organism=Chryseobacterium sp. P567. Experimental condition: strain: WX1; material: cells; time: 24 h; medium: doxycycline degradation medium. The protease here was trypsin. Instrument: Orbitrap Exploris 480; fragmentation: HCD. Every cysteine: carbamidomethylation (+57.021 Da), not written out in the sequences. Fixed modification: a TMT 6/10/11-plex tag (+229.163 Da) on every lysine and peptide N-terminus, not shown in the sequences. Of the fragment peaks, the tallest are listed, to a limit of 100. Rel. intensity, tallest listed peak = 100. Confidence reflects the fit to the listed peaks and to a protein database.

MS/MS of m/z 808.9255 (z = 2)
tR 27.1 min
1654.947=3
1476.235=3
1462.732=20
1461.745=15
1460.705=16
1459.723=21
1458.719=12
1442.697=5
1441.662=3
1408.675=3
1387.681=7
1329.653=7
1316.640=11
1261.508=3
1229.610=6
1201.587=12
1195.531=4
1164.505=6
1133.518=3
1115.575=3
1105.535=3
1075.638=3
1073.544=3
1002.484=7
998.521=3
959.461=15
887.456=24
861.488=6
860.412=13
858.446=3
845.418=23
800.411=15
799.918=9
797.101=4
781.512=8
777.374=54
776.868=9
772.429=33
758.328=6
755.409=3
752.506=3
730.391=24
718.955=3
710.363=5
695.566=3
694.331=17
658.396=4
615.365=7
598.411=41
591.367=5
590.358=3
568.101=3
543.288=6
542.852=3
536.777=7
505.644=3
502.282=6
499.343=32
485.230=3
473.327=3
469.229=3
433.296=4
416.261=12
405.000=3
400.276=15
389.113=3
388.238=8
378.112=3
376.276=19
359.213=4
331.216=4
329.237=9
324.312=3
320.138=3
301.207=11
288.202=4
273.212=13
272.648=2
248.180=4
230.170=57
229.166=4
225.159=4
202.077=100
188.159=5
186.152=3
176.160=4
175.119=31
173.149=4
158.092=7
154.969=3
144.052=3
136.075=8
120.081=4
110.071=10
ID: ASNLDDNLEQIR [0.99]
Elemental formula: C64[13C]4H114N19[15N]O25
Error: -0.3 ppm
Explained intensity: 36%
Cleavages seen: 10 of 11
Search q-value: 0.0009
Protein match: M13 family peptidase (EU348_16575, A0A411DQS2)
Precursor neutral mass: 1615.836 Da
Specificity: one end was not made by the enzyme
Order taken from the database: L8-E9
Fragment annotation: 175.119 -> y1, 288.202 -> y2, 416.261 -> y3, 772.429 -> y6, 887.456 -> y7, 1002.484 -> y8, 1115.575 -> y9, 1229.610 -> y10, 1316.640 -> y11, 301.207 -> b1, 388.238 -> b2, 502.282 -> b3, 615.365 -> b4, 730.391 -> b5, 845.418 -> b6, 959.461 -> b7, 1201.587 -> b9, 1329.653 -> b10, 158.092 -> y1-NH3, 755.409 -> y6-NH3, 273.212 -> a1, 799.918 -> prec-H2O++, 800.411 -> prec-NH3++, 230.170 -> cleaved tag